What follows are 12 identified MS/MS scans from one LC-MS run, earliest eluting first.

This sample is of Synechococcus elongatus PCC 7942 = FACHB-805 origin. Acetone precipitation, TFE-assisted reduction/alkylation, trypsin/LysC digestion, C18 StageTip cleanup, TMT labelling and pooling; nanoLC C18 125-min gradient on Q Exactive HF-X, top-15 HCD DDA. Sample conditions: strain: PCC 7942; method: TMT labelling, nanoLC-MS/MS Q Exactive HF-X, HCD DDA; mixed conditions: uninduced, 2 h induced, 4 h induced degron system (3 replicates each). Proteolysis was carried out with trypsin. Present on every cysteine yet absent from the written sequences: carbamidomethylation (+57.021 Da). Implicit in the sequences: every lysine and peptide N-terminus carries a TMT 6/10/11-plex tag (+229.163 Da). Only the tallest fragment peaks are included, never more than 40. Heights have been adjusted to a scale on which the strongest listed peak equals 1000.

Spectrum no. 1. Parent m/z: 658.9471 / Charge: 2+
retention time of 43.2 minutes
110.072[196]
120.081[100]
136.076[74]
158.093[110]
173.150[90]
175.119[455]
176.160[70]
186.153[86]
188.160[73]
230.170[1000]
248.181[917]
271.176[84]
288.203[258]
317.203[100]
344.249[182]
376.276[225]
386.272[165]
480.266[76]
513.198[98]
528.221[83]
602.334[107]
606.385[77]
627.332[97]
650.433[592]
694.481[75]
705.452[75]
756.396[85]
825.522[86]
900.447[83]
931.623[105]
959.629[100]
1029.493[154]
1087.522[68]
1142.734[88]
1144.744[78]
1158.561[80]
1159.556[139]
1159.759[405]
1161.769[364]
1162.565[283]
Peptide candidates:
1. RILVMVK: near certain
Annotated peaks:
m/z 376.276: y1
m/z 606.385: y3
m/z 705.452: y4
m/z 931.623: y6
m/z 386.272: b1
m/z 694.481: b4-NH3
m/z 825.522: b5-NH3
m/z 650.433: precursor-NH3 2+
m/z 230.170: tag ion

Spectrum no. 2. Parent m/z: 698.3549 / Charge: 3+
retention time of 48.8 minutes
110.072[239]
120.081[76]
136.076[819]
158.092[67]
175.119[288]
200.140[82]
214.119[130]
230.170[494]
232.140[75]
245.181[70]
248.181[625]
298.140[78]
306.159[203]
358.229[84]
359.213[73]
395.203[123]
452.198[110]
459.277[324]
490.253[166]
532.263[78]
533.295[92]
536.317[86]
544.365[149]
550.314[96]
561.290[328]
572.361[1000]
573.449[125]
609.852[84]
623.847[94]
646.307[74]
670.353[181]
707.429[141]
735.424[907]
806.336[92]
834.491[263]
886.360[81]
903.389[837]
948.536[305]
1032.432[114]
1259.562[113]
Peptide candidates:
1. GATLYVNLEPCNHYGR: near certain
Annotated peaks:
m/z 175.119: y1
m/z 232.140: y2
m/z 395.203: y3
m/z 532.263: y4
m/z 646.307: y5
m/z 806.336: y6
m/z 903.389: y7
m/z 452.198: y7 2+
m/z 1032.432: y8
m/z 1259.562: y10
m/z 358.229: b2
m/z 459.277: b3
m/z 572.361: b4
m/z 735.424: b5
m/z 834.491: b6
m/z 948.536: b7
m/z 158.092: y1-NH3
m/z 886.360: y7-NH3
m/z 544.365: a4
m/z 707.429: a5
m/z 214.119: internal-VN
m/z 110.072: H immonium
m/z 136.076: Y immonium
m/z 230.170: tag ion

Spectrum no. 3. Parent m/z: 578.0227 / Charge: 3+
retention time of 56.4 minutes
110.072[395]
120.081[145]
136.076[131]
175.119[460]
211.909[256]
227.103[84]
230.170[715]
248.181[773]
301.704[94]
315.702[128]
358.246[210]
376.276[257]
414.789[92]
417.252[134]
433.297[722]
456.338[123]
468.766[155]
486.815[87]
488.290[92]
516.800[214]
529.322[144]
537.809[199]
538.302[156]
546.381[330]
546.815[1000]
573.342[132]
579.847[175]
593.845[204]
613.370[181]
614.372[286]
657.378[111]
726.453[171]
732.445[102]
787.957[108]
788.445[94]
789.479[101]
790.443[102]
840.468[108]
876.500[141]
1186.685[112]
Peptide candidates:
1. RLMLLGSGELGK: near certain
Annotated peaks:
m/z 376.276: y1
m/z 433.297: y2
m/z 546.381: y3
m/z 732.445: y5
m/z 876.500: y7
m/z 315.702: b3 2+
m/z 529.322: b8 2+
m/z 1186.685: b9
m/z 593.845: b9 2+
m/z 613.370: b3-NH3
m/z 726.453: b4-NH3
m/z 230.170: tag ion

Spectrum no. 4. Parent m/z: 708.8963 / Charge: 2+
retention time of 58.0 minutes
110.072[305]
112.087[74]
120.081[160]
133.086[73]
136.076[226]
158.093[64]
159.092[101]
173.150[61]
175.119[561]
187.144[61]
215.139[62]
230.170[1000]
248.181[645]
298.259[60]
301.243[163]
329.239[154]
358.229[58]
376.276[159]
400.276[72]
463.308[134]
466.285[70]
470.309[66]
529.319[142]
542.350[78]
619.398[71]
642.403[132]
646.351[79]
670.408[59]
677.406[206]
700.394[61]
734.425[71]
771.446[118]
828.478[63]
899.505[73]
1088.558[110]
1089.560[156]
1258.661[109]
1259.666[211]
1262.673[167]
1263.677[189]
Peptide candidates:
1. VAELEQTLER: near certain
Annotated peaks:
m/z 175.119: y1
m/z 646.351: y5
m/z 1088.558: y9
m/z 329.239: b1
m/z 400.276: b2
m/z 529.319: b3
m/z 642.403: b4
m/z 771.446: b5
m/z 899.505: b6
m/z 158.093: y1-NH3
m/z 301.243: a1
m/z 112.087: R-NH3 immonium
m/z 230.170: tag ion

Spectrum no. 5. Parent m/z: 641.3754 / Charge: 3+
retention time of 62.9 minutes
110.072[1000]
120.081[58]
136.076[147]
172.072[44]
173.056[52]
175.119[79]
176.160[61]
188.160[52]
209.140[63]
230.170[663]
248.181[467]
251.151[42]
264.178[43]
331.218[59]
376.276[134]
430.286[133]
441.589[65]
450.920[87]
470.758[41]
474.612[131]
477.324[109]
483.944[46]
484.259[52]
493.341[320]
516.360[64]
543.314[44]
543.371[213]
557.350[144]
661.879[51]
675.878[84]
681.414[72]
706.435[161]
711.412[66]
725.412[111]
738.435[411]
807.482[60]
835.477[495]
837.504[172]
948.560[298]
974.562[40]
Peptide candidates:
1. TVIYELHVGGFTK: near certain
Annotated peaks:
m/z 376.276: y1
m/z 477.324: y2
m/z 681.414: y4
m/z 738.435: y5
m/z 837.504: y6
m/z 974.562: y7
m/z 331.218: b1
m/z 430.286: b2
m/z 543.371: b3
m/z 706.435: b4
m/z 835.477: b5
m/z 948.560: b6
m/z 543.314: b7 2+
m/z 807.482: a5
m/z 251.151: internal-LH
m/z 110.072: H immonium
m/z 120.081: F immonium
m/z 136.076: Y immonium
m/z 230.170: tag ion

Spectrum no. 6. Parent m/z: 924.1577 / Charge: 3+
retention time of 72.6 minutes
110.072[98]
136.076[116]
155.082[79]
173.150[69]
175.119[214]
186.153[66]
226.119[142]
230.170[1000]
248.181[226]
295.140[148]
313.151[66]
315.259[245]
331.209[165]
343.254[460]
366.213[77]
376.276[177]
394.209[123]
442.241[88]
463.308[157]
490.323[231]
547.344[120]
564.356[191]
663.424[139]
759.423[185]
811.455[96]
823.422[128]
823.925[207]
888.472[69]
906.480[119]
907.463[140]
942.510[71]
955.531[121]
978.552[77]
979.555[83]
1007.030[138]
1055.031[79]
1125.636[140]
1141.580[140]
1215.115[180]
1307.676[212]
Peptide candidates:
1. LFGPDETASNRLDAVYEVTSK: near certain
Annotated peaks:
m/z 376.276: y1
m/z 463.308: y2
m/z 564.356: y3
m/z 663.424: y4
m/z 955.531: y6
m/z 1125.636: y8
m/z 343.254: b1
m/z 490.323: b2
m/z 547.344: b3
m/z 759.423: b5
m/z 888.472: b6
m/z 823.422: b13 2+
m/z 1055.031: y17-H2O 2+
m/z 315.259: a1
m/z 136.076: Y immonium
m/z 230.170: tag ion
m/z 823.925: b13 2+ 13C

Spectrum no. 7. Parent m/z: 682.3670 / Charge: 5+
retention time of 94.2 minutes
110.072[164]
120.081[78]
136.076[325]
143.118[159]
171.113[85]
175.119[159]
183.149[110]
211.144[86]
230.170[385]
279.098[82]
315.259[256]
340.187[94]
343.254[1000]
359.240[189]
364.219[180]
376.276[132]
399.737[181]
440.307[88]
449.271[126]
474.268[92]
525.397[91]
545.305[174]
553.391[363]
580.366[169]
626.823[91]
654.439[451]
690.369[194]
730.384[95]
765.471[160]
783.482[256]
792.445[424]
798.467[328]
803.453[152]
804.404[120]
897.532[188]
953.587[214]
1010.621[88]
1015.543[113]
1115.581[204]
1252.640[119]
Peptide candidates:
1. LPLETLGLEGDYDILANVHGGGLTGQADAIR: very likely
Annotated peaks:
m/z 175.119: y1
m/z 359.240: y3
m/z 474.268: y4
m/z 545.305: y5
m/z 730.384: y7
m/z 1115.581: y12
m/z 1252.640: y13
m/z 626.823: y13 2+
m/z 343.254: b1
m/z 440.307: b2
m/z 553.391: b3
m/z 783.482: b5
m/z 953.587: b7
m/z 765.471: b5-H2O
m/z 315.259: a1
m/z 525.397: a3
m/z 143.118: internal-LG-CO
m/z 171.113: internal-LG
m/z 183.149: internal-PL-CO
m/z 211.144: internal-PL
m/z 279.098: internal-DY
m/z 340.187: internal-PLE
m/z 110.072: H immonium
m/z 136.076: Y immonium
m/z 230.170: tag ion
Likely co-fragmented peptide: GGLNVGAVLMLPDGFK, 3+, precursor 682.73. Ions: y1 376.276, y3 580.366, y5 792.445, b7 798.467, b8 897.532, b9 1010.621

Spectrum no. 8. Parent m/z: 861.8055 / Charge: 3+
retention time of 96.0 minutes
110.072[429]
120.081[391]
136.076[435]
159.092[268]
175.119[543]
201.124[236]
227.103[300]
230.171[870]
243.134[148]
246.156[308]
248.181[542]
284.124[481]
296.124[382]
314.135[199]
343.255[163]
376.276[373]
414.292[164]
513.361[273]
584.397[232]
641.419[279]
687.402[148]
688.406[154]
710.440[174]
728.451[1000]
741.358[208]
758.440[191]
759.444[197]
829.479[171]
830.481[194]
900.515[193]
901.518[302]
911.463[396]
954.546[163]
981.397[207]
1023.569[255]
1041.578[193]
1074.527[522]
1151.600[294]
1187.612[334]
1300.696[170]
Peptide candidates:
1. LAVAGSPESLELLYGLGWHWR: near certain
Annotated peaks:
m/z 175.119: y1
m/z 741.358: y5
m/z 911.463: y7
m/z 1074.527: y8
m/z 1187.612: y9
m/z 1300.696: y10
m/z 343.255: b1
m/z 414.292: b2
m/z 513.361: b3
m/z 584.397: b4
m/z 641.419: b5
m/z 728.451: b6
m/z 954.546: b8
m/z 1041.578: b9
m/z 710.440: b6-H2O
m/z 1023.569: b9-H2O
m/z 201.124: internal-SL
m/z 227.103: internal-PE
m/z 243.134: internal-LE
m/z 296.124: internal-SPE-H2O
m/z 314.135: internal-SPE
m/z 110.072: H immonium
m/z 136.076: Y immonium
m/z 159.092: W immonium
m/z 230.171: tag ion

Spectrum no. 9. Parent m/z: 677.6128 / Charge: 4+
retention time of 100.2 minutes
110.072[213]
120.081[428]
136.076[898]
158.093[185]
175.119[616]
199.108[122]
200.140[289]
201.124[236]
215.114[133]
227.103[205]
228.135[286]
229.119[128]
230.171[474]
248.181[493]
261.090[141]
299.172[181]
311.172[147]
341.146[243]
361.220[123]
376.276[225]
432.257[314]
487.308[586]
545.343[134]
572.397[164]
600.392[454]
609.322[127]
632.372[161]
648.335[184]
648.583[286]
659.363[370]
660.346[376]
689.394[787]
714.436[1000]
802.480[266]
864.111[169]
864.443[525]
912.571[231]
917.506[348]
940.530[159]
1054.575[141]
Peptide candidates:
1. SLGINPENYSLMEIDLGSLASVR: near certain
Annotated peaks:
m/z 175.119: y1
m/z 361.220: y3
m/z 432.257: y4
m/z 545.343: y5
m/z 632.372: y6
m/z 689.394: y7
m/z 802.480: y8
m/z 917.506: y9
m/z 487.308: b3
m/z 600.392: b4
m/z 714.436: b5
m/z 940.530: b7
m/z 1054.575: b8
m/z 158.093: y1-NH3
m/z 572.397: a4
m/z 199.108: internal-PE-CO
m/z 200.140: internal-IN-CO
m/z 201.124: internal-SL
m/z 227.103: internal-PE
m/z 228.135: internal-IN
m/z 229.119: internal-ID
m/z 261.090: internal-ME
m/z 341.146: internal-NPE
m/z 136.076: Y immonium
m/z 230.171: tag ion

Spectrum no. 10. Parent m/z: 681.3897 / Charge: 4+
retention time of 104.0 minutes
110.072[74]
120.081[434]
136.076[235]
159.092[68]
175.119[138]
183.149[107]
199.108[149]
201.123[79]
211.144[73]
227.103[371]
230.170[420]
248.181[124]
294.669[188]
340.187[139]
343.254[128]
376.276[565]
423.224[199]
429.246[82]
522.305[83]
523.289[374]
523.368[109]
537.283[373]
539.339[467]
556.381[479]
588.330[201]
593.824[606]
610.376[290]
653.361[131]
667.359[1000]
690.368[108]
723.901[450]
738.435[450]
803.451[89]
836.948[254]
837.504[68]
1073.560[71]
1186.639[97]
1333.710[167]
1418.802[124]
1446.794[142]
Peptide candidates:
1. RSNGIWELFIPELTVGAAYK: very likely
Annotated peaks:
m/z 376.276: y1
m/z 539.339: y2
m/z 610.376: y3
m/z 738.435: y5
m/z 837.504: y6
m/z 340.187: internal-IPE
m/z 120.081: F immonium
m/z 136.076: Y immonium
m/z 159.092: W immonium
m/z 230.170: tag ion

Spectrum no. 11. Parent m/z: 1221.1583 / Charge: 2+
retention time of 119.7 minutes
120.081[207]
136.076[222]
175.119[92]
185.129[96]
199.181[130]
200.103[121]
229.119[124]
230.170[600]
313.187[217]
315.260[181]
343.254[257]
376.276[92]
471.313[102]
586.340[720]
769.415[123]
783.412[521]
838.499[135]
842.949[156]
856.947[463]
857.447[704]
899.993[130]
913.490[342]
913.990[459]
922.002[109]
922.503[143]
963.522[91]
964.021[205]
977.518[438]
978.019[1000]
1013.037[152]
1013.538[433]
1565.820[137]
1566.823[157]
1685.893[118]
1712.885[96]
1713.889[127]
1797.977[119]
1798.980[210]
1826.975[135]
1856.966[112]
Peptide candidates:
1. IQDLRPFSSYEFIQALLDG: very likely
Annotated peaks:
m/z 343.254: b1
m/z 471.313: b2
m/z 586.340: b3
m/z 1565.820: b11
m/z 783.412: b11 2+
m/z 1712.885: b12
m/z 856.947: b12 2+
m/z 913.490: b13 2+
m/z 977.518: b14 2+
m/z 1013.037: b15 2+
m/z 838.499: b5-NH3
m/z 315.260: a1
m/z 313.187: internal-IQA
m/z 120.081: F immonium
m/z 136.076: Y immonium
m/z 230.170: tag ion
m/z 857.447: b12 2+ 13C
m/z 913.990: b13 2+ 13C
m/z 978.019: b14 2+ 13C
m/z 1566.823: b11 13C
m/z 1713.889: b12 13C

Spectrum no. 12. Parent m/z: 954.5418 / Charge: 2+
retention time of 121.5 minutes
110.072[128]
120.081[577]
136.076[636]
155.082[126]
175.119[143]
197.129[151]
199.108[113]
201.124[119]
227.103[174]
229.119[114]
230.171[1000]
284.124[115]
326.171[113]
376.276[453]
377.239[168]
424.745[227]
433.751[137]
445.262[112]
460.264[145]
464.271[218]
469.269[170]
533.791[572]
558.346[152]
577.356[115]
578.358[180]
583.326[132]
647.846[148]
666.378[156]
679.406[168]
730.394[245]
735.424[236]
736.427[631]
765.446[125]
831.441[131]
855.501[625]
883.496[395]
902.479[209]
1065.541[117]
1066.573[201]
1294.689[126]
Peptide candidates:
1. LHADVTAEVEIQVAAL: very likely
Annotated peaks:
m/z 666.378: b4
m/z 765.446: b5
m/z 1066.573: b8
m/z 533.791: b8 2+
m/z 583.326: b9 2+
m/z 1294.689: b10
m/z 647.846: b10 2+
m/z 110.072: H immonium
m/z 230.171: tag ion